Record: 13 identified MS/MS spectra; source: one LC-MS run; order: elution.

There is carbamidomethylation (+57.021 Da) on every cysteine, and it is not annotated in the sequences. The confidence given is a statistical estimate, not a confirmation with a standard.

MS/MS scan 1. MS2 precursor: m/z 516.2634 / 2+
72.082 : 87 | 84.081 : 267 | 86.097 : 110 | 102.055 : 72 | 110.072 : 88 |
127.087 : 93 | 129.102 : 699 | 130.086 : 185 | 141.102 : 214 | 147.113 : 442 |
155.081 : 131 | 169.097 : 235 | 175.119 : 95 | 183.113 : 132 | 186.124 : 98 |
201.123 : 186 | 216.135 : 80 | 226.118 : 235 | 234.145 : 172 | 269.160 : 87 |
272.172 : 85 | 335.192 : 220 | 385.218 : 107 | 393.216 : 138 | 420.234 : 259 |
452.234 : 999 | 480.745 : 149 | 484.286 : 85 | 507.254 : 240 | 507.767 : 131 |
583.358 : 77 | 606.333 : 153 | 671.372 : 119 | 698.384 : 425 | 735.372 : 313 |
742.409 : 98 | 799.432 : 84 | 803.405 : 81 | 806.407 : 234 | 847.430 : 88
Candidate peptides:
- AGPAENVM[+15.9949]VK [99%]
Molecular formula: C43H74N12O15S | Cleavages seen: 7 of 9 | Source protein: Myosin-binding protein C, fast-type (Mybpc2, Q5XKE0)
Assignments: immonium V = 72.08; immonium K-NH3 = 84.08; immonium E = 102.06; int. GP-CO = 127.09; y1-H2O = 129.10; y1-NH3 = 130.09; int. PA-CO = 141.10; y1 = 147.11; int. GP = 155.08; int. PA = 169.10; b3 = 226.12; y3 = 393.22; y8-CH4SO²⁺ = 420.23; y8²⁺ = 452.23; y9²⁺ = 480.75; precursor-H2O²⁺ = 507.25; y5 = 606.33; y6-CH4SO = 671.37; y6 = 735.37; y7-CH4SO = 742.41; y7 = 806.41
Probable second peptide in the scan: RLDVVDTSK, 2+, precursor 516.79. Ions: y2 = 234.15; y3 = 335.19; b3 = 385.22; b4 = 484.29; b5 = 583.36; b6 = 698.38; b7 = 799.43

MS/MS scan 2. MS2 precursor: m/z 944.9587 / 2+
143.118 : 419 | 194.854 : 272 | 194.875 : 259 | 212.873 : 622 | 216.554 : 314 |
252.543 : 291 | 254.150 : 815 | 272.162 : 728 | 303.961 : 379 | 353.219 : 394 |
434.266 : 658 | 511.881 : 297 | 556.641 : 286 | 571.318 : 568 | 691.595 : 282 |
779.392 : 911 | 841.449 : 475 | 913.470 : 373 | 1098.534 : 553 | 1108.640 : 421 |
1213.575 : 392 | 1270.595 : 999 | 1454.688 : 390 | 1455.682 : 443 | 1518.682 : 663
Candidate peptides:
- AVTVTM[+15.9949]GDEQGNVHSSLK [90%]
Molecular formula: C77H129N23O30S | Cleavages seen: 8 of 17 | Source protein: Ryanodine receptor 1 (Ryr1, E9PZQ0)
Assignments: a2 = 143.12; b3-H2O = 254.15; b3 = 272.16; b4-H2O = 353.22; y4 = 434.27; y5 = 571.32; y8 = 841.45; y10 = 1098.53; y11 = 1213.58; y12 = 1270.60; y14-CH4SO = 1454.69; y14-CH4SO+i = 1455.68; y14 = 1518.68

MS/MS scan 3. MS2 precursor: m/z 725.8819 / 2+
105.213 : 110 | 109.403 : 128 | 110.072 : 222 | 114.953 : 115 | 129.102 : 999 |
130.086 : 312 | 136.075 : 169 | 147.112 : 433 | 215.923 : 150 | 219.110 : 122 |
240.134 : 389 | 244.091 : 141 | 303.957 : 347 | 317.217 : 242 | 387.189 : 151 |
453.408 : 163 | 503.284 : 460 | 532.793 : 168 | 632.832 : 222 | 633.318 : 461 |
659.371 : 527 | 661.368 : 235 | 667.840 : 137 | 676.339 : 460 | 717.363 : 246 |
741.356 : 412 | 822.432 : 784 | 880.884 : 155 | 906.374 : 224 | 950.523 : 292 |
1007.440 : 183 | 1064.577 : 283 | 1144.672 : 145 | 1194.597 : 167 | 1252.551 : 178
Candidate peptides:
- VSAENKYGVGEGLK [99%]
Molecular formula: C63H103N17O22 | Cleavages seen: 9 of 13 | Source protein: Titin (Ttn, A2ASS6)
Assignments: y1-H2O = 129.10; y1-NH3 = 130.09; immonium Y = 136.08; y1 = 147.11; b3-H2O = 240.13; int. EN = 244.09; y3 = 317.22; b4 = 387.19; y5 = 503.28; y10²⁺ = 532.79; y12²⁺ = 632.83; y7 = 659.37; y13-NH3²⁺ = 667.84; y13²⁺ = 676.34; precursor-NH3²⁺ = 717.36; y8 = 822.43; y9 = 950.52; y10 = 1064.58

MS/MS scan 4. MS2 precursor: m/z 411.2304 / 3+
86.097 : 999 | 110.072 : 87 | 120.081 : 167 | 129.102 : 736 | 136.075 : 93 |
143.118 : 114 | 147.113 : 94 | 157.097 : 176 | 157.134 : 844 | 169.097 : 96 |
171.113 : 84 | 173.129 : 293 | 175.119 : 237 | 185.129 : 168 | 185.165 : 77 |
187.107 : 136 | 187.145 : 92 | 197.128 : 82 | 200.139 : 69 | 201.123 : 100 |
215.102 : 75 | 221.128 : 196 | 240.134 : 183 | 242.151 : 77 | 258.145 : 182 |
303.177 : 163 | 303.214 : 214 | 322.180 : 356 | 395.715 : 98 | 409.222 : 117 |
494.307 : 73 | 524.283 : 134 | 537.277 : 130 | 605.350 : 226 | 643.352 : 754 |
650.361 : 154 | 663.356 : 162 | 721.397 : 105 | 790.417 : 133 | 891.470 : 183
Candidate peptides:
- AIGVTFPQDKR [99%]
Molecular formula: C55H90N16O16 | Cleavages seen: 7 of 10 | Source protein: Trans-1,2-dihydrobenzene-1,2-diol dehydrogenase (Dhdh, Q9DBB8)
Assignments: immonium L/I = 86.10; immonium F = 120.08; int. GV-CO = 129.10; int. IG-CO = 143.12; int. GV = 157.10; a2 = 157.13; int. IG = 171.11; int. VT-CO = 173.13; y1 = 175.12; b2 = 185.13; int. VT = 201.12; int. GVT-H2O = 240.13; b3 = 242.15; int. GVT = 258.15; y2 = 303.21; y5²⁺ = 322.18; y6²⁺ = 395.72; y9²⁺ = 524.28; y5 = 643.35; y6 = 790.42; y7 = 891.47

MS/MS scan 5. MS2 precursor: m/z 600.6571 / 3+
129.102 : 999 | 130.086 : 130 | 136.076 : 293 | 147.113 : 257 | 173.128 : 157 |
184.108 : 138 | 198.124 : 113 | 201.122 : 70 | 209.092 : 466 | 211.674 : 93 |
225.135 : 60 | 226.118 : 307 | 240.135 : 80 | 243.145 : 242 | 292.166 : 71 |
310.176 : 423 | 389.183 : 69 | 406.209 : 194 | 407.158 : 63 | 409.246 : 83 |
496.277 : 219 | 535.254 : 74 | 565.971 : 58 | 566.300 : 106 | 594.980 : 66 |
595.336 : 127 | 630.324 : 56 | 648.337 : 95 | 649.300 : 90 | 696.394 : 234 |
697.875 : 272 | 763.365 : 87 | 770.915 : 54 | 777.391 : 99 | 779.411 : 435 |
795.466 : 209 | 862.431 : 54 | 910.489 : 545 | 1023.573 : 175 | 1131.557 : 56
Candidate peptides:
- NKYGGEKIDVTVSVYK [99%]
Molecular formula: C81H130N20O26 | Cleavages seen: 11 of 15 | Source protein: Myomesin 2 (Myom2, Q14BI5)
Assignments: y1-H2O = 129.10; y1-NH3 = 130.09; immonium Y = 136.08; y1 = 147.11; int. VT-CO = 173.13; int. VT = 201.12; b2-H2O = 225.14; b2-NH3 = 226.12; b2 = 243.15; y2-H2O = 292.17; y2 = 310.18; b3-NH3 = 389.18; b3 = 406.21; int. YGGE = 407.16; y3 = 409.25; y4 = 496.28; precursor-NH3³⁺ = 594.98; b6 = 649.30; y6 = 696.39; y13²⁺ = 697.88; b7 = 777.39; y14²⁺ = 779.41; y7 = 795.47; y8 = 910.49; y9 = 1023.57

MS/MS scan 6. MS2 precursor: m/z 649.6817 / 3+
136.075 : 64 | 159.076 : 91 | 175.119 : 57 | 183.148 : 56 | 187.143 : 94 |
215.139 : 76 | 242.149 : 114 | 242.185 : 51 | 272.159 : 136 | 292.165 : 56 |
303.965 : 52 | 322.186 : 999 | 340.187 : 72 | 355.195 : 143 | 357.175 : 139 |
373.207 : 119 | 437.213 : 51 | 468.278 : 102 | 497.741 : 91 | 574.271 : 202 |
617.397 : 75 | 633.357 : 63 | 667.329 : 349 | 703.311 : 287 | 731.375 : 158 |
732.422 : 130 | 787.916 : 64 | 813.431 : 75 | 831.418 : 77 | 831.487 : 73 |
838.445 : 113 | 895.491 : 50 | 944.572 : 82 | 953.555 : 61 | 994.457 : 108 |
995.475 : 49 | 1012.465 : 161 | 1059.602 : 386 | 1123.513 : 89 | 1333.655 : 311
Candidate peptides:
- TGITLKPLEYKEHDFR [99%]
Molecular formula: C89H139N23O26 | Cleavages seen: 13 of 15 | Source protein: Myosin-binding protein C, fast-type (Mybpc2, Q5XKE0)
Assignments: immonium Y = 136.08; b2 = 159.08; y1 = 175.12; int. IT-CO = 187.14; int. IT = 215.14; int. LK = 242.19; b3 = 272.16; int. YK = 292.17; y2 = 322.19; int. PLE = 340.19; b4-H2O = 355.20; b4 = 373.21; y3 = 437.21; b5-H2O = 468.28; y7²⁺ = 497.74; y4 = 574.27; y10²⁺ = 667.33; y5 = 703.31; y11²⁺ = 731.38; y12²⁺ = 787.92; b14²⁺ = 813.43; y6 = 831.42; y13²⁺ = 838.45; b9 = 953.56; y8 = 1123.51; y10 = 1333.66

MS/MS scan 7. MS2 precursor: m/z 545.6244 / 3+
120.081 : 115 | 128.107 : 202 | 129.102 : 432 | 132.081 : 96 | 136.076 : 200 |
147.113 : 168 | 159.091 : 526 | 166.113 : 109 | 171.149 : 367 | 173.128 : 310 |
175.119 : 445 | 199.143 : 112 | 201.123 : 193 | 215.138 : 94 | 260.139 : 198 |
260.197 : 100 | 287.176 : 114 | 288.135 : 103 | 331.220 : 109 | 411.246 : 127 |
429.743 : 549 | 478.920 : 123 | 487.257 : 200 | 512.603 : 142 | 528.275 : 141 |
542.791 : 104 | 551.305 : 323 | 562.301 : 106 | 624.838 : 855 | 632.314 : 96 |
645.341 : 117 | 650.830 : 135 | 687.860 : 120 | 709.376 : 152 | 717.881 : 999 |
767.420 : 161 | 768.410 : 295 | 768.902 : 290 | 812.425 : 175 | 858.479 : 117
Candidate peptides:
- VTWFKDGVEIERR [99%]
Molecular formula: C74H115N21O21 | Cleavages seen: 9 of 12 | Source protein: Titin (Ttn, A2ASS6)
Assignments: immonium F = 120.08; immonium W = 159.09; y2²⁺ = 166.11; a2 = 173.13; y1 = 175.12; b2 = 201.12; int. TW-CO = 260.14; y4²⁺ = 287.18; int. TW = 288.14; y2 = 331.22; y7²⁺ = 429.74; y11³⁺ = 478.92; y8²⁺ = 487.26; y12³⁺ = 512.60; int. EIER = 528.28; y9-NH3²⁺ = 542.79; y9²⁺ = 551.31; y10²⁺ = 624.84; b5-NH3 = 645.34; y11²⁺ = 717.88; y12²⁺ = 768.41; y7 = 858.48

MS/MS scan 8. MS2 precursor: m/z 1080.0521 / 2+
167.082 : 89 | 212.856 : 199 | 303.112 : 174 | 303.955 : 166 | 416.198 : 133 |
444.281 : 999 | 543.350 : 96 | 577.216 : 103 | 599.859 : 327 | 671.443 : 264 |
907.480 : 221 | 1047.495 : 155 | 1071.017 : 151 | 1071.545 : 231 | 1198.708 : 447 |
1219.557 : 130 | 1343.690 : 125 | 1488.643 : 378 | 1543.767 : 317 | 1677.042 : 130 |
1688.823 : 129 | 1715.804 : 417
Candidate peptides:
- ACALSIAESCRPGDKVPSIK [90%]
Molecular formula: C90H155N27O30S2 | Cleavages seen: 8 of 19 | Source protein: Succinate dehydrogenase [ubiquinone] flavoprotein subunit, mitochondrial (Sdha, Q8K2B3)
Assignments: b3 = 303.11; b4 = 416.20; y4 = 444.28; y5 = 543.35; y6 = 671.44; precursor-NH3²⁺ = 1071.55; b11 = 1219.56; y12 = 1343.69; b14 = 1488.64; y14 = 1543.77; b16 = 1715.80

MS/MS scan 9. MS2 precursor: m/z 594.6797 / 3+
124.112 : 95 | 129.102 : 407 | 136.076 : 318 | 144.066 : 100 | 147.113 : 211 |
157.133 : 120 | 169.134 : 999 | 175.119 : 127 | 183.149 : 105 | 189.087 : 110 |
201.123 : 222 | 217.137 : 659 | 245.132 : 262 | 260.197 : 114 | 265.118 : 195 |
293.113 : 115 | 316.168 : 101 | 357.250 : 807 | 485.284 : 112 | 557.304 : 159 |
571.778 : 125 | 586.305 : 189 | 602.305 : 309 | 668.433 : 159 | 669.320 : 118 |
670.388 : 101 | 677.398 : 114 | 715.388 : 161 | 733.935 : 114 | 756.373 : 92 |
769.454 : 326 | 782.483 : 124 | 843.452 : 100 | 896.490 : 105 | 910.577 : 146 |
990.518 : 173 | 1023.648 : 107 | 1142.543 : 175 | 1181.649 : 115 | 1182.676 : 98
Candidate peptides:
- LMALSNEIKNPTIPLK [99%]
Molecular formula: C80H140N20O23S | Cleavages seen: 10 of 15 | Source protein: Myomesin 2 (Myom2, Q14BI5)
Assignments: y1-H2O = 129.10; y1 = 147.11; a2 = 217.14; b2 = 245.13; y2 = 260.20; b3 = 316.17; y3 = 357.25; y6 = 668.43; y12²⁺ = 677.40; y13²⁺ = 733.94; y14²⁺ = 769.45; y7 = 782.48; y8 = 910.58; y9 = 1023.65

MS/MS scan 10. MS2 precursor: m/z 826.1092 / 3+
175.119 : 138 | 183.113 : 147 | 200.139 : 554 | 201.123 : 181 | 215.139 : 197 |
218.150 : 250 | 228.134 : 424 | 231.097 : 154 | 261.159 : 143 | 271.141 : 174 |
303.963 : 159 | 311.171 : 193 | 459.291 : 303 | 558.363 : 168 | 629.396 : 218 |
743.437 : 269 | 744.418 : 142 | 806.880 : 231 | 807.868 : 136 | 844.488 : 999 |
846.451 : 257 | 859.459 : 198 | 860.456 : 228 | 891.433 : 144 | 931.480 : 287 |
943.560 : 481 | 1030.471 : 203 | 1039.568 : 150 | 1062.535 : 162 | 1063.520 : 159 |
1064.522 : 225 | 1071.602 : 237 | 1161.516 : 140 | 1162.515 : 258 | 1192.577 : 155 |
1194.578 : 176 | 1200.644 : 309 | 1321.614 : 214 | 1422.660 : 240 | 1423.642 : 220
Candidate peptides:
- VGNEYVTKGQTVEQVTNAVGALAK [90%]
Molecular formula: C107H178N30O37 | Cleavages seen: 10 of 23 | Source protein: Myosin-2 (Myh2, G3UW82)
Assignments: y2-H2O = 200.14; y2-NH3 = 201.12; y2 = 218.15; int. AVG = 228.13; b3 = 271.14; y5 = 459.29; y6 = 558.36; y7 = 629.40; y8 = 743.44; y9 = 844.49; y10 = 943.56; b21-H2O²⁺ = 1064.52; y11 = 1071.60; y12 = 1200.64

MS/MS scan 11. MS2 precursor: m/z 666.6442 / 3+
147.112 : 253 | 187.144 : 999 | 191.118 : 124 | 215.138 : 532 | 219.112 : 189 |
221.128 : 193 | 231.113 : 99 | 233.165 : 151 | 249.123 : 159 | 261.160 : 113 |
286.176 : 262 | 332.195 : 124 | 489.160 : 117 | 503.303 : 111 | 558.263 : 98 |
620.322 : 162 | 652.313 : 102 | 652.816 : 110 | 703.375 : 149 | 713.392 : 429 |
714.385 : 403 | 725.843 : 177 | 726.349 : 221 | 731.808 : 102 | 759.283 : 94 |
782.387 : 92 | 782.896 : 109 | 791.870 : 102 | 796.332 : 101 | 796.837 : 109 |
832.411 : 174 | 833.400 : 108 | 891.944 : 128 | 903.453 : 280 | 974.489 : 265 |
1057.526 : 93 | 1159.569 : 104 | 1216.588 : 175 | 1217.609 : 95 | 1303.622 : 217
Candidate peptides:
- DGDKNNDGRIDFDEFLK [90%]
Molecular formula: C85H128N24O32 | Cleavages seen: 5 of 16 | Source protein: Troponin C, skeletal muscle (Tnnc2, P20801)
Assignments: y1 = 147.11; y10²⁺ = 620.32; y12-H2O²⁺ = 725.84; y12-NH3²⁺ = 726.35; b13²⁺ = 731.81; b7 = 759.28; y13²⁺ = 791.87; b14²⁺ = 796.33; b14²⁺+i = 796.84

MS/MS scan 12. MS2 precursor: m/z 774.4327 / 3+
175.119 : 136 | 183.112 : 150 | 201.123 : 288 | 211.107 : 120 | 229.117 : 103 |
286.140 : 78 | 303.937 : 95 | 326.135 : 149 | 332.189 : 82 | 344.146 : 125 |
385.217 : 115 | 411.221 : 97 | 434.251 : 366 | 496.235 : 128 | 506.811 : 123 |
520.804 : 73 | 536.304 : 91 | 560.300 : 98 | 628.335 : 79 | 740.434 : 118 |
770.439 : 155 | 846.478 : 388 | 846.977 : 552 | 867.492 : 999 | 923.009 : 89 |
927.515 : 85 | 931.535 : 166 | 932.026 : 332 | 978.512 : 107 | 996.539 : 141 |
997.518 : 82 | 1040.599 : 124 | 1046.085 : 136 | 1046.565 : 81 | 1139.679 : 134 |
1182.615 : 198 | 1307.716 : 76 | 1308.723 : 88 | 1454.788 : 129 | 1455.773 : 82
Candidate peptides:
- EVRKDSVLLVWEPPIIDGGAK [99%]
Molecular formula: C106H173N27O31 | Cleavages seen: 11 of 20 | Source protein: Titin (Ttn, A2ASS6)
Assignments: a2 = 201.12; b2-H2O = 211.11; b2 = 229.12; int. IDG = 286.14; y4 = 332.19; b3 = 385.22; y9²⁺ = 434.25; b9²⁺ = 520.80; int. PPIID = 536.30; y6 = 560.30; b5 = 628.34; y8 = 770.44; y9 = 867.49; b8 = 927.52; y10-H2O = 978.51; y10 = 996.54; b9 = 1040.60; b10 = 1139.68; y11 = 1182.62; b11-H2O = 1307.72; b11-NH3 = 1308.72; b12 = 1454.79

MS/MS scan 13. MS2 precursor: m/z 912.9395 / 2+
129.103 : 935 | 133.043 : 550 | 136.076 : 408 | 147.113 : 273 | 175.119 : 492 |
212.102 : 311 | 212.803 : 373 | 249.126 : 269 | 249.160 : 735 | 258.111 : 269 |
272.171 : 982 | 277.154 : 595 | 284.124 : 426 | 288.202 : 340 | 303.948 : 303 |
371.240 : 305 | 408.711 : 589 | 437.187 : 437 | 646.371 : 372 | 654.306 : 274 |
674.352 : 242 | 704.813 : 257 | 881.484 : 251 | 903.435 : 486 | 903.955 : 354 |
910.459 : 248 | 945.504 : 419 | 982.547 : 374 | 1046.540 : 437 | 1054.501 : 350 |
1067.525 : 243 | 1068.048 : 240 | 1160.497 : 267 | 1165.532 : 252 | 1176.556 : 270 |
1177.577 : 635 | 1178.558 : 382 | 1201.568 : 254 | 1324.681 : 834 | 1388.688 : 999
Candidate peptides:
- IYCPNMTWM[+15.9949]IQVPR [90%]
Molecular formula: C81H125N21O21S3 | Cleavages seen: 8 of 13 | Source protein: AMP deaminase 1 (Ampd1, Q3V1D3)
Assignments: immonium C(cam) = 133.04; immonium Y = 136.08; y1 = 175.12; a2 = 249.16; y2 = 272.17; b2 = 277.15; y3 = 371.24; b3 = 437.19; y7 = 945.50; y8-CH4SO = 982.55; y8 = 1046.54; y9 = 1177.58; y11-CH4SO = 1324.68; y11 = 1388.69

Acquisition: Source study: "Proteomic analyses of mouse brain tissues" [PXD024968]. The sample was prepared from Mus musculus. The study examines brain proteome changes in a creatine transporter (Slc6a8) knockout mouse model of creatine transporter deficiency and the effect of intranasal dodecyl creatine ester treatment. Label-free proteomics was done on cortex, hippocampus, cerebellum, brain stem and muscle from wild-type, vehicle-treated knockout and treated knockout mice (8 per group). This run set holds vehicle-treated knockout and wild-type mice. Tissue proteins run briefly into an SDS-PAGE gel, single band excised, trypsin digested; label-free shotgun LC-MS/MS on a Q Exactive HF; Mascot search against mouse SwissProt. Proteins were cut into peptides with trypsin. Run on Q Exactive HF, fragmented with HCD.